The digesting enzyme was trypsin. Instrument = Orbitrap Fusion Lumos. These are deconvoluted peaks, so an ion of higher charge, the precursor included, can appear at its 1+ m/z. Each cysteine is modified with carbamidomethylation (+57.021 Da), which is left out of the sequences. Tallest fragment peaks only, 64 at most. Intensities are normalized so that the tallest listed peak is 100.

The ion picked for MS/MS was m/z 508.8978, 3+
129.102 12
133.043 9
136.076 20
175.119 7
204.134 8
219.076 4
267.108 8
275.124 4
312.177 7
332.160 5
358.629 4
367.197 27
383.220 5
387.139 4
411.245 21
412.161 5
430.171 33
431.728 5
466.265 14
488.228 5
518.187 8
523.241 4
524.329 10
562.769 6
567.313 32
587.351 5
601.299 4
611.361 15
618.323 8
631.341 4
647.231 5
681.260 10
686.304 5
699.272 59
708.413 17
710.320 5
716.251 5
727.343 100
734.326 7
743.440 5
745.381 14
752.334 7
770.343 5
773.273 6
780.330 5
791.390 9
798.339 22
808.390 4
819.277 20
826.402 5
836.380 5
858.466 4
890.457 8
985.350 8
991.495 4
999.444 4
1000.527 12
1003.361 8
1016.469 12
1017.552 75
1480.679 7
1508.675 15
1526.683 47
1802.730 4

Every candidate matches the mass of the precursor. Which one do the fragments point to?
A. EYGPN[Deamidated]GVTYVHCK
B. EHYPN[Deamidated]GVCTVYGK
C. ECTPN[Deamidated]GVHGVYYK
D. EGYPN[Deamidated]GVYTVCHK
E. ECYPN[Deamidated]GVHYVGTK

B, i.e. EHYPN[Deamidated]GVCTVYGK.

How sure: very likely, 95%
Peak labels: y1-H2O 129.102, imm. C(cam) 133.043, imm. Y 136.076, y2 204.134, b2 267.108, y3 367.197, b3-H2O 412.161, b3 430.171, y4 466.265, y5 567.313, b6-H2O 681.260, b6 699.272, y6-NH3 710.320, y6 727.343, a7 770.343, b7-H2O 780.330, b7 798.339